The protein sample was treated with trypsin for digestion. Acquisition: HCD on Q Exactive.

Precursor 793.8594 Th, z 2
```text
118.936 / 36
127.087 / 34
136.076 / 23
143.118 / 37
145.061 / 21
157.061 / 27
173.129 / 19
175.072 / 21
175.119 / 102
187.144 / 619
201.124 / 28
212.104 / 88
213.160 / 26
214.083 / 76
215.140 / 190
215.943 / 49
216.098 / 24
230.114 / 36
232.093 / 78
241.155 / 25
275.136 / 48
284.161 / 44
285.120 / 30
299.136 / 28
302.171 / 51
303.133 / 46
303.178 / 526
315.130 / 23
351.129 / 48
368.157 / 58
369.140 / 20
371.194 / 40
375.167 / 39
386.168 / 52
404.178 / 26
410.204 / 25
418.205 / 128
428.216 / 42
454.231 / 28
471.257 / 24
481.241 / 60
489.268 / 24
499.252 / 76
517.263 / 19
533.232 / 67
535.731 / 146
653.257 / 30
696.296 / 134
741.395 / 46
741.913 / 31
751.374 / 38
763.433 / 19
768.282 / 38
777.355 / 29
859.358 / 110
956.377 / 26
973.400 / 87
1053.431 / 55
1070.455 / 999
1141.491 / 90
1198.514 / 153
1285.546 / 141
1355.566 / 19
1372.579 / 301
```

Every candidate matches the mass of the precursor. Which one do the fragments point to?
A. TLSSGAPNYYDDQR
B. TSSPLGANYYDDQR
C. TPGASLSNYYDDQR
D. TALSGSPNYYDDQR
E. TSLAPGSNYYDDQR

Choice A (TLSSGAPNYYDDQR).

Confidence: confident
Interpreted peaks:
imm(Y): 136.076
SG internal: 145.061
SS-H2O internal: 157.061
LS-CO internal: 173.129
SS internal: 175.072
y1: 175.119
a2: 187.144
LS internal: 201.124
PN internal: 212.104
SSG-H2O internal: 214.083
b2: 215.140
SGA internal: 216.098
SSG internal: 232.093
b3-H2O: 284.161
b3: 302.171
SSGA internal: 303.133
y2: 303.178
b4-H2O: 371.194
PNY internal: 375.167
y3: 418.205
b5-H2O: 428.216
a6: 489.268
b6-H2O: 499.252
b6: 517.263
y4: 533.232
y8++: 535.731
PNYYD internal: 653.257
y5: 696.296
PNYYDD internal: 768.282
y6: 859.358
y7-NH3: 956.377
y7: 973.400
y8-NH3: 1053.431
y8: 1070.455
y9: 1141.491
y10: 1198.514
y11: 1285.546
y12: 1372.579